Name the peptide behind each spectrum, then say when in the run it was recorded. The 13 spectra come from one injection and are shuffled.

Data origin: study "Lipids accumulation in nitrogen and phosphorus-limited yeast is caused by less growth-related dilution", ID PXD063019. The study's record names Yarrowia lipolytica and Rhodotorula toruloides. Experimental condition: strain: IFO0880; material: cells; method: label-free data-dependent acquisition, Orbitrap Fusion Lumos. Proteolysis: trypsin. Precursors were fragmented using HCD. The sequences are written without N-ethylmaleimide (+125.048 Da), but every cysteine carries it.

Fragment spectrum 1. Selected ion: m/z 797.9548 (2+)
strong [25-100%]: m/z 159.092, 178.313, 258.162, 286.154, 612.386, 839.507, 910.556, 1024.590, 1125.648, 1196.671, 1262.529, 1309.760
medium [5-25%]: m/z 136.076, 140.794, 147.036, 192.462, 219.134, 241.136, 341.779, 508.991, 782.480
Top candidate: WVIATNAGGIPLQVR
Probability: 0.99
Peaks accounted for: 612.386 [y5], 782.480 [y7], 839.507 [y8], 910.556 [y9], 1024.590 [y10], 1125.648 [y11], 1196.671 [y12], 1309.760 [y13], 286.154 [b2], 258.162 [a2], 159.092 [imm(W)]
Recorded at 76.0 min

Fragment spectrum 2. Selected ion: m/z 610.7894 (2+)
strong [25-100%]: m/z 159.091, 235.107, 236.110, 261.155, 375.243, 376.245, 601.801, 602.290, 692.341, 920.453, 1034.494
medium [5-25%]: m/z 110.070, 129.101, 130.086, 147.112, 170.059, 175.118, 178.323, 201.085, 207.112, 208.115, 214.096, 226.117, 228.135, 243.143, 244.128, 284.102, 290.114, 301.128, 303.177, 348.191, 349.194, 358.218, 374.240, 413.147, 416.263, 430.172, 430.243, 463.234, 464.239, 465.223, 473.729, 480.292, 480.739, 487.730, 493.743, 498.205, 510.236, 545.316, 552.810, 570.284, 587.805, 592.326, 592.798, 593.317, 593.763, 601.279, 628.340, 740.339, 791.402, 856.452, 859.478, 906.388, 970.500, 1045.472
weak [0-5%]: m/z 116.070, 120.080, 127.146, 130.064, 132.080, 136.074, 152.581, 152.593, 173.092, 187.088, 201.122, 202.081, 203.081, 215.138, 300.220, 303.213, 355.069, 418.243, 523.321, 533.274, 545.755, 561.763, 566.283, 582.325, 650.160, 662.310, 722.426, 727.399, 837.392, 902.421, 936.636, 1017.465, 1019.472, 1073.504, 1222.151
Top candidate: WNEVM[Oxidation]ELQR
Probability: 0.99
Peaks accounted for: 175.118 [y1], 303.177 [y2], 416.263 [y3], 692.341 [y5], 791.402 [y6], 920.453 [y7], 1034.494 [y8], 301.128 [b2], 430.172 [b3], 628.340 [y5-CH4SO], 856.452 [y7-CH4SO], 970.500 [y8-CH4SO], 1017.465 [y8-NH3], 284.102 [b2-NH3], 413.147 [b3-NH3], 159.091 [imm(W)]
Recorded at 41.0 min

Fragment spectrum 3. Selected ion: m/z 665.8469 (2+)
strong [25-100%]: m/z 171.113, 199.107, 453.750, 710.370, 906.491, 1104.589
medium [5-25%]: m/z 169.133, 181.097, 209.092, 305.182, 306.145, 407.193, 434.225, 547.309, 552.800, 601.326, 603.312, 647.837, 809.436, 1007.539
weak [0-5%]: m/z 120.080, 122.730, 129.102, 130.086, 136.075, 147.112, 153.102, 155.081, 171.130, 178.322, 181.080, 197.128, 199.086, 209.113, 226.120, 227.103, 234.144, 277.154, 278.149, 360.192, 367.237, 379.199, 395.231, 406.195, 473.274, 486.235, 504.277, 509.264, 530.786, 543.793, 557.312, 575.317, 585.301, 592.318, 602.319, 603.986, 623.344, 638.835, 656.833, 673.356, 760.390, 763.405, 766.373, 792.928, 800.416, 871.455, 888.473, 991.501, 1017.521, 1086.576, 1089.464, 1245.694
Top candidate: EPPTPVYLEASK
Probability: 0.99
Peaks accounted for: 147.112 [y1], 234.144 [y2], 305.182 [y3], 434.225 [y4], 547.309 [y5], 710.370 [y6], 809.436 [y7], 906.491 [y8], 453.750 [y8++], 1007.539 [y9], 504.277 [y9++], 1104.589 [y10], 552.800 [y10++], 601.326 [y11++], 227.103 [b2], 129.102 [y1-H2O], 130.086 [y1-NH3], 1086.576 [y10-H2O], 543.793 [y10-H2O++], 592.318 [y11-H2O++], 209.092 [b2-H2O], 306.145 [b3-H2O], 407.193 [b4-H2O], 603.312 [b6-H2O], 766.373 [b7-H2O], 199.107 [a2], 169.133 [int(PV-CO)], 197.128 [int(PV)], 277.154 [int(YL)], 360.192 [int(PVY)], 395.231 [int(PTPV)], 406.195 [int(YLE)], 473.274 [int(PVYL)], 602.319 [int(PVYLE)], 673.356 [int(PVYLEA)], 136.075 [imm(Y)]
Recorded at 48.3 min

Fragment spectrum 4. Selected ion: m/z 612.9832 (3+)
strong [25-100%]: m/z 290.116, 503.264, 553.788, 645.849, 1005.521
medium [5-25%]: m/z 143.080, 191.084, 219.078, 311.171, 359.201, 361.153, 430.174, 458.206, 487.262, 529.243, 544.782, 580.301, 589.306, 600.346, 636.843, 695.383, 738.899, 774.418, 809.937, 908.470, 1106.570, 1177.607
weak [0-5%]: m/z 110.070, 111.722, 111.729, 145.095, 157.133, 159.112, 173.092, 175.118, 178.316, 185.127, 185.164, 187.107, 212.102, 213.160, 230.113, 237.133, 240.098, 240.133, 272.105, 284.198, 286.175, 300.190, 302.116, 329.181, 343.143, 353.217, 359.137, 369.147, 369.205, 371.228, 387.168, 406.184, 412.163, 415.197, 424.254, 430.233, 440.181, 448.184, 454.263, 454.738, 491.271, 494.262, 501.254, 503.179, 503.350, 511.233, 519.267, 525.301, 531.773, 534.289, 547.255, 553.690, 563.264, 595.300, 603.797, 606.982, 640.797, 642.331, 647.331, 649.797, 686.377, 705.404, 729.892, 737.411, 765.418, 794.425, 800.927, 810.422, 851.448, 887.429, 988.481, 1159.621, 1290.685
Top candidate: SMAASVIATPGGGHIGAPSR
Probability: 0.99
Peaks accounted for: 175.118 [y1], 359.201 [y3], 487.262 [y5], 600.346 [y6], 737.411 [y7], 369.205 [y7++], 794.425 [y8], 851.448 [y9], 908.470 [y10], 454.738 [y10++], 1005.521 [y11], 503.264 [y11++], 1106.570 [y12], 553.788 [y12++], 1177.607 [y13], 589.306 [y13++], 1290.685 [y14], 645.849 [y14++], 695.383 [y15++], 738.899 [y16++], 774.418 [y17++], 809.937 [y18++], 219.078 [b2], 290.116 [b3], 361.153 [b4], 448.184 [b5], 547.255 [b6], 494.262 [y11-H2O++], 544.782 [y12-H2O++], 580.301 [y13-H2O++], 636.843 [y14-H2O++], 686.377 [y15-H2O++], 729.892 [y16-H2O++], 765.418 [y17-H2O++], 800.927 [y18-H2O++], 272.105 [b3-H2O], 343.143 [b4-H2O], 430.174 [b5-H2O], 529.243 [b6-H2O], 642.331 [b7-H2O], 191.084 [a2], 606.982 [precursor-H2O+++], 143.080 [int(AA)], 145.095 [int(AT-CO)], 157.133 [int(IA-CO)], 159.112 [int(SV-CO)], 173.092 [int(AT)], 185.127 [int(IA)], 185.164 [int(VI-CO)], 187.107 [int(SV)], 212.102 [int(PGG)], 213.160 [int(VI)], 230.113 [int(AAS)], 284.198 [int(VIA)], 286.175 [int(IAT)], 300.190 [int(SVI)], 329.181 [int(AASV)], 371.228 [int(ASVI)], 406.184 [int(PGGGH)], 519.267 [int(PGGGHI)], 110.070 [imm(H)]
Recorded at 48.3 min

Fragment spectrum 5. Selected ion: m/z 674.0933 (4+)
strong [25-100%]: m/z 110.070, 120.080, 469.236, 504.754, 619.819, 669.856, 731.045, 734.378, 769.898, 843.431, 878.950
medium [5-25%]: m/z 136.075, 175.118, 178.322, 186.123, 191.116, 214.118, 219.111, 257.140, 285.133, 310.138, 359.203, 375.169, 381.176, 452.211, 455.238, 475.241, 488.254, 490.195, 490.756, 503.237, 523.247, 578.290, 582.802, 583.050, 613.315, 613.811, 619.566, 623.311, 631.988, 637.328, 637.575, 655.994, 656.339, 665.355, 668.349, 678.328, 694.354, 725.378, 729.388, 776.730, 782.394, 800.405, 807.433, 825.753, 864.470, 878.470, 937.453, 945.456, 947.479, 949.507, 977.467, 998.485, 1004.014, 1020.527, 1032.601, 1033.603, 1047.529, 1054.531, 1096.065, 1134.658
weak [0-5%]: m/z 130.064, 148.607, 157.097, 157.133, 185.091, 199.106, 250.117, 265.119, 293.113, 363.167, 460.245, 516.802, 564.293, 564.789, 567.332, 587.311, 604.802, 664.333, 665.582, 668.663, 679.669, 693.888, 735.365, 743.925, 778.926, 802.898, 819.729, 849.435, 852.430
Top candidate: FAFHPSLHAFAEIARPGDAAVESPR
Probability: 0.99
Peaks accounted for: 175.118 [y1], 359.203 [y3], 587.311 [y5], 729.388 [y7], 998.485 [y10], 613.315 [y12++], 669.856 [y13++], 734.378 [y14++], 769.898 [y15++], 843.431 [y16++], 878.950 [y17++], 947.479 [y18++], 631.988 [y18+++], 1004.014 [y19++], 1047.529 [y20++], 1096.065 [y21++], 731.045 [y21+++], 776.730 [y22+++], 582.802 [y22++++], 825.753 [y23+++], 619.566 [y23++++], 849.435 [y24+++], 637.328 [y24++++], 219.111 [b2], 503.237 [b4], 800.405 [b7], 937.453 [b8], 469.236 [b8++], 504.754 [b9++], 578.290 [b10++], 613.811 [b11++], 678.328 [b12++], 725.378 [y14-H2O++], 782.394 [b7-H2O], 604.802 [b11-H2O++], 191.116 [a2], 475.241 [a4], 157.097 [int(PS-CO)], 185.091 [int(PS)], 257.140 [int(FH-CO)], 285.133 [int(FH)], 110.070 [imm(H)], 120.080 [imm(F)], 583.050 [y22++++ isotope], 619.819 [y23++++ isotope], 637.575 [y24++++ isotope]
Recorded at 68.3 min

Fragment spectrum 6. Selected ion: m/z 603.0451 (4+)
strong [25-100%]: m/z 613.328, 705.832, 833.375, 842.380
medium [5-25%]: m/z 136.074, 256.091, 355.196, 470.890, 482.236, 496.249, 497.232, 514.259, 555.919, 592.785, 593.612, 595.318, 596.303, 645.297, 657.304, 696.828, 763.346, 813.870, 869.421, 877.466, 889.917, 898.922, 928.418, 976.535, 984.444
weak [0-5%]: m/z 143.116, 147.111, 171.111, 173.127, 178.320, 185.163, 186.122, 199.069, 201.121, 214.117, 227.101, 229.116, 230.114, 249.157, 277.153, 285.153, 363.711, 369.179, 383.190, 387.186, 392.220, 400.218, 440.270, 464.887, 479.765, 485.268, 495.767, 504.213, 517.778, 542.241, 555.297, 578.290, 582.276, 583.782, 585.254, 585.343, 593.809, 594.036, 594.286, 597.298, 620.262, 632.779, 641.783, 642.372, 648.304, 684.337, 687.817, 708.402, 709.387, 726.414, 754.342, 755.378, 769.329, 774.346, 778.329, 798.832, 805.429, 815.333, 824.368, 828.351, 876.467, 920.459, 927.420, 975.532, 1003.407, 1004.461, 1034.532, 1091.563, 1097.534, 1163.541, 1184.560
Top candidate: QTGINVLGTDPESIDNAEDRHK
Probability: 0.99
Peaks accounted for: 147.111 [y1], 440.270 [y3], 555.297 [y4], 684.337 [y5], 755.378 [y6], 869.421 [y7], 984.444 [y8], 1097.534 [y9], 1184.560 [y10], 592.785 [y10++], 657.304 [y11++], 705.832 [y12++], 470.890 [y12+++], 763.346 [y13++], 813.870 [y14++], 842.380 [y15++], 898.922 [y16++], 230.114 [b2], 400.218 [b4], 514.259 [b5], 613.328 [b6], 726.414 [b7], 583.782 [y10-H2O++], 648.304 [y11-H2O++], 696.828 [y12-H2O++], 754.342 [y13-H2O++], 833.375 [y15-H2O++], 889.917 [y16-H2O++], 383.190 [b4-NH3], 496.249 [b5-H2O], 497.232 [b5-NH3], 595.318 [b6-H2O], 596.303 [b6-NH3], 708.402 [b7-H2O], 709.387 [b7-NH3], 143.116 [int(GI-CO)], 171.111 [int(GI)], 173.127 [int(SI-CO)], 186.122 [int(NV-CO)], 201.121 [int(SI)], 214.117 [int(NV)], 227.101 [int(PE)], 229.116 [int(ID)], 285.153 [int(GIN)], 387.186 [int(LGTD)], 542.241 [int(PESID)]
Recorded at 51.8 min

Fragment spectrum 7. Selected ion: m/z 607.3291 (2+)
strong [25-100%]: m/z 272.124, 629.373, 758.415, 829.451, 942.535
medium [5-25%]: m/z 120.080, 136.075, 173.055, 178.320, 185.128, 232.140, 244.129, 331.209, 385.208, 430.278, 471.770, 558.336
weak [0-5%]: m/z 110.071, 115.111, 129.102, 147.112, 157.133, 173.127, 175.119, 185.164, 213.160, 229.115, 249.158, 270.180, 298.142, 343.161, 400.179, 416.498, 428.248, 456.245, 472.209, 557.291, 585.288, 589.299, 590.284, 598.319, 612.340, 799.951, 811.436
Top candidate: DGVLAEAQVVGR
Probability: 0.99
Peaks accounted for: 175.119 [y1], 232.140 [y2], 331.209 [y3], 430.278 [y4], 558.336 [y5], 629.373 [y6], 758.415 [y7], 829.451 [y8], 942.535 [y9], 471.770 [y9++], 173.055 [b2], 272.124 [b3], 385.208 [b4], 456.245 [b5], 585.288 [b6], 612.340 [y6-NH3], 811.436 [y8-H2O], 244.129 [a3], 428.248 [a5], 557.291 [a6], 598.319 [precursor-H2O++], 157.133 [int(LA-CO)], 185.128 [int(LA)], 185.164 [int(VL-CO)], 213.160 [int(VL)], 270.180 [int(GVL)], 400.179 [int(AEAQ)]
Recorded at 52.8 min

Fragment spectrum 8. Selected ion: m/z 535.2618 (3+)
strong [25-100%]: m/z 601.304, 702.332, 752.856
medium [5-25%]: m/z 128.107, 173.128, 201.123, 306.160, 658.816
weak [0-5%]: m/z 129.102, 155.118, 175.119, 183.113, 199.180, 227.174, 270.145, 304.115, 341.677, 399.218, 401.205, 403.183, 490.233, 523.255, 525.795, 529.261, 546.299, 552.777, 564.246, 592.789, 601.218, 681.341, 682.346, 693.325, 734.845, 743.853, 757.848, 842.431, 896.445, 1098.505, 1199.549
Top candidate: VTSDPAVVRDEEMR
Probability: 0.99
Peaks accounted for: 175.119 [y1], 306.160 [y2], 564.246 [y4], 552.777 [y9++], 601.304 [y10++], 658.816 [y11++], 702.332 [y12++], 752.856 [y13++], 201.123 [b2], 403.183 [b4], 592.789 [y10-NH3++], 693.325 [y12-H2O++], 743.853 [y13-H2O++], 183.113 [b2-H2O], 270.145 [b3-H2O], 173.128 [a2], 529.261 [precursor-H2O+++], 304.115 [int(TSD)]
Recorded at 33.0 min

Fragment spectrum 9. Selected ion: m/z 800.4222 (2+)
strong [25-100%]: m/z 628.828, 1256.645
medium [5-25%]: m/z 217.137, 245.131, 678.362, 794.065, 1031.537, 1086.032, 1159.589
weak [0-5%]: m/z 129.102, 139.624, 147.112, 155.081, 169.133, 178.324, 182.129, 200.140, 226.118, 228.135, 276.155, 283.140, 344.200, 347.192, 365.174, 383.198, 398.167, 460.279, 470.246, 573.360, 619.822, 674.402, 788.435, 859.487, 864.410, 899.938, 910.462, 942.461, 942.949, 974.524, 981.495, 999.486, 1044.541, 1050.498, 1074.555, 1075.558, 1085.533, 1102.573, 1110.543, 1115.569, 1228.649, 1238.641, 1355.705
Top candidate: LMVPGAGDANTLLAEK
Probability: 0.99
Peaks accounted for: 147.112 [y1], 276.155 [y2], 347.192 [y3], 460.279 [y4], 573.360 [y5], 674.402 [y6], 859.487 [y8], 1031.537 [y10], 1102.573 [y11], 1159.589 [y12], 1256.645 [y13], 628.828 [y13++], 1355.705 [y14], 678.362 [y14++], 245.131 [b2], 344.200 [b3], 129.102 [y1-H2O], 1238.641 [y13-H2O], 619.822 [y13-H2O++], 217.137 [a2], 155.081 [int(PG)], 226.118 [int(PGA)], 283.140 [int(PGAG)], 398.167 [int(PGAGD)]
Recorded at 68.3 min

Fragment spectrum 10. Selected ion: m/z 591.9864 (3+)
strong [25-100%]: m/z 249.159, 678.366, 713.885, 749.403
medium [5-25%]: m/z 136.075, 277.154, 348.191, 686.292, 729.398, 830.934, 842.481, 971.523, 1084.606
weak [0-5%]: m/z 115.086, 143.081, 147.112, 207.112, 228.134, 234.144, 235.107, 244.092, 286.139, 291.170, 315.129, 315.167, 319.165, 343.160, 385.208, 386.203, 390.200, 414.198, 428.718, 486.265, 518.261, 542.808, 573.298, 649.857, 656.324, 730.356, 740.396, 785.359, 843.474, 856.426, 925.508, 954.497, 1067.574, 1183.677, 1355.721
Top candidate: LYAAGDVLEIRPQNSK
Probability: 0.99
Peaks accounted for: 147.112 [y1], 234.144 [y2], 573.298 [y5], 729.398 [y6], 842.481 [y7], 971.523 [y8], 486.265 [y8++], 1084.606 [y9], 542.808 [y9++], 1183.677 [y10], 1355.721 [y12], 678.366 [y12++], 749.403 [y14++], 830.934 [y15++], 277.154 [b2], 348.191 [b3], 649.857 [b12++], 713.885 [b13++], 954.497 [y8-NH3], 1067.574 [y9-NH3], 740.396 [y14-H2O++], 249.159 [a2], 115.086 [int(AA-CO)], 143.081 [int(AA)], 207.112 [int(YA-CO)], 235.107 [int(YA)], 244.092 [int(AGD)], 315.129 [int(AAGD)], 343.160 [int(AGDV)], 385.208 [int(GDVL)], 136.075 [imm(Y)]
Recorded at 55.6 min

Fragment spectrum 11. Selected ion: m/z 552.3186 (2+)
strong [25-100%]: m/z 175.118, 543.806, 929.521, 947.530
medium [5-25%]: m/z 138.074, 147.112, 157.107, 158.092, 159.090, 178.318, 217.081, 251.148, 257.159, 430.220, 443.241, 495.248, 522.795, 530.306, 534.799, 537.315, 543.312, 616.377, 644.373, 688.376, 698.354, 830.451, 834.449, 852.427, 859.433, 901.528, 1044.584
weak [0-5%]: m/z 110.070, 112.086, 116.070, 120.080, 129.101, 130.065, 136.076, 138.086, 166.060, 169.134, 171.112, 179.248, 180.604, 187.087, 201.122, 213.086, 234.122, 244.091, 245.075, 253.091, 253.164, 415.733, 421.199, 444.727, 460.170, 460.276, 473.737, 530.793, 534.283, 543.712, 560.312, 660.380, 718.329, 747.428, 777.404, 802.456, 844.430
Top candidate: RLSSTVWVR
Probability: 0.99
Peaks accounted for: 175.118 [y1], 460.276 [y3], 660.380 [y5], 747.428 [y6], 834.449 [y7], 947.530 [y8], 644.373 [b6], 830.451 [b7], 415.733 [b7++], 929.521 [b8], 157.107 [y1-H2O], 158.092 [y1-NH3], 257.159 [y2-NH3], 443.241 [y3-NH3], 253.164 [b2-NH3], 616.377 [a6], 802.456 [a7], 901.528 [a8], 543.312 [precursor-H2O++], 543.806 [precursor-NH3++], 201.122 [int(LS)], 112.086 [imm(R-NH3)], 159.090 [imm(W)]
Recorded at 37.4 min

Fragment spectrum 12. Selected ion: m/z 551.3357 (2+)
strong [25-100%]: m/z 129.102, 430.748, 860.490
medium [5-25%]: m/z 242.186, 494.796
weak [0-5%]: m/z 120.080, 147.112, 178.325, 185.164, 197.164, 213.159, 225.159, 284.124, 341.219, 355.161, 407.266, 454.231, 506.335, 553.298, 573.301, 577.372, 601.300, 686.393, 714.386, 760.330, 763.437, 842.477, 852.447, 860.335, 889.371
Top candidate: LKPGEAVFLK
Probability: 0.99
Peaks accounted for: 147.112 [y1], 407.266 [y3], 506.335 [y4], 577.372 [y5], 763.437 [y7], 860.490 [y8], 430.748 [y8++], 494.796 [y9++], 242.186 [b2], 842.477 [b8], 129.102 [y1-H2O], 225.159 [b2-NH3], 284.124 [int(PGE)], 355.161 [int(PGEA)], 454.231 [int(PGEAV)], 601.300 [int(PGEAVF)], 120.080 [imm(F)]
Recorded at 44.9 min

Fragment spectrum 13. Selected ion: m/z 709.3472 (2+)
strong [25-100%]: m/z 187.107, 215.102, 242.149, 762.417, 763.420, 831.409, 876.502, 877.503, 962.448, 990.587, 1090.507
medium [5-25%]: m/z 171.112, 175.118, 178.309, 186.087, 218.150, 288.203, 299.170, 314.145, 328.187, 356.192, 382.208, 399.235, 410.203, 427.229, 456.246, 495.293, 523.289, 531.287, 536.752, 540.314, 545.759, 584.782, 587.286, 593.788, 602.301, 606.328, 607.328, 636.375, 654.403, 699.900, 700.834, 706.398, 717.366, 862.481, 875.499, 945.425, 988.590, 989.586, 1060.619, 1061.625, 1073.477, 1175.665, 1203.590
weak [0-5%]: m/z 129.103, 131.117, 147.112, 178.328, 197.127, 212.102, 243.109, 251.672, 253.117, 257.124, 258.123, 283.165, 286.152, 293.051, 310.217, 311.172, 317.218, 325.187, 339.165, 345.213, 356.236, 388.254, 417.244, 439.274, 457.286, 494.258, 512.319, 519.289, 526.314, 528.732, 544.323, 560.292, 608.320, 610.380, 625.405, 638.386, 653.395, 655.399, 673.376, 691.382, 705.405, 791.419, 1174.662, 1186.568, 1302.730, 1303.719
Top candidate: DVLQMNWNELR
Probability: 0.99
Peaks accounted for: 175.118 [y1], 288.203 [y2], 417.244 [y3], 531.287 [y4], 717.366 [y5], 831.409 [y6], 962.448 [y7], 1090.507 [y8], 545.759 [y8++], 1203.590 [y9], 602.301 [y9++], 215.102 [b2], 328.187 [b3], 456.246 [b4], 587.286 [b5], 399.235 [y3-H2O], 945.425 [y7-NH3], 1073.477 [y8-NH3], 536.752 [y8-H2O++], 1186.568 [y9-NH3], 593.788 [y9-NH3++], 187.107 [a2], 700.834 [precursor-NH3++]
Apparently also in the isolation window: LGANAILGVSMAVAK, charge 2, m/z 707.91; its peaks: 147.112 [y1], 171.112 [b2], 218.150 [y2], 242.149 [b3], 317.218 [y3], 356.192 [b4], 388.254 [y4], 427.229 [b5], 540.314 [b6], 606.328 [y6], 653.395 [b7], 762.417 [y8], 875.499 [y9], 988.590 [y10]
Recorded at 75.5 min